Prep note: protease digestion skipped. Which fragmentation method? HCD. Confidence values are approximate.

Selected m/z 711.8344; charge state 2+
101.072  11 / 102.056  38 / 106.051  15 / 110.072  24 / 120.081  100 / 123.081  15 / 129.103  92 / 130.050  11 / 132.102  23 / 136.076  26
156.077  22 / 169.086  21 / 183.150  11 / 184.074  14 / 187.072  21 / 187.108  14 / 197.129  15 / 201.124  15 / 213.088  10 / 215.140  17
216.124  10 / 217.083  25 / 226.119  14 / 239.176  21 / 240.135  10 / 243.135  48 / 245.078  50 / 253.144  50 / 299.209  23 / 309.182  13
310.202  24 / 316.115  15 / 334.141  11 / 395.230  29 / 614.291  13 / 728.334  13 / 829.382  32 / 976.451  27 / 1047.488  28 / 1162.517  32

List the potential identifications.
ADRGVDNTFADEL - very high, 99%

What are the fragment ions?
- immonium E, 102.056
- immonium F, 120.081
- y(1), 132.102
- b(2), 187.072
- y(2)-H2O, 243.135
- int(ADE), 316.115
- int(FAD), 334.141
- b(6), 614.291
- b(7), 728.334
- b(8), 829.382
- b(9), 976.451
- b(10), 1047.488
- b(11), 1162.517